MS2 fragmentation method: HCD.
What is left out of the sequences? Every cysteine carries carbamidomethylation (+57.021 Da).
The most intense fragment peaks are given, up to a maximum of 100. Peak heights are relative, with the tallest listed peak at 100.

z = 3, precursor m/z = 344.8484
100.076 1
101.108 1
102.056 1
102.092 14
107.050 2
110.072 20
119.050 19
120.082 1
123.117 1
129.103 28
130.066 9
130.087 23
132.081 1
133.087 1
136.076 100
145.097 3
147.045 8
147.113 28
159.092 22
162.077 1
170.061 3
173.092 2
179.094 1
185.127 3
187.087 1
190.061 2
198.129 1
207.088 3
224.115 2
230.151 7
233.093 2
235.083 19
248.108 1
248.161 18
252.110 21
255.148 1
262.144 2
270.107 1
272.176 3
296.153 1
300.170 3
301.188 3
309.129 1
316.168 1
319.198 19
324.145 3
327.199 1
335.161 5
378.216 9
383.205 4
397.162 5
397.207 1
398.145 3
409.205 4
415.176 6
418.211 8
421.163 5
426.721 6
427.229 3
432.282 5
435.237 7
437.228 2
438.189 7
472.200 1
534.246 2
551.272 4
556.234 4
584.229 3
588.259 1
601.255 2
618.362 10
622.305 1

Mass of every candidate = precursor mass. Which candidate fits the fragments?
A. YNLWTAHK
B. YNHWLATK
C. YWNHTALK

Best fit: B
A count of matched b and y ions gives 3 for A, 9 for B and 4 for C.

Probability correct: 99%
Marked peaks:
  101.108 immonium K
  110.072 immonium H
  129.103 y1-18
  130.087 y1-17
  136.076 immonium Y
  145.097 AT-28 internal
  147.113 y1
  159.092 immonium W
  173.092 AT internal
  185.127 LA internal
  224.115 NH-28 internal
  230.151 y2-18
  248.161 y2
  252.110 NH internal
  272.176 WL-28 internal
  296.153 HW-28 internal
  300.170 WL internal
  301.188 y3-18
  319.198 y3
  324.145 HW internal
  378.216 y6^2
  397.162 b3-18
  398.145 b3-17
  415.176 b3
  426.721 y7-17^2
  432.282 y4
  435.237 y7^2
  437.228 HWL internal
  438.189 NHW internal
  551.272 NHWL internal
  584.229 b4-17
  601.255 b4
  618.362 y5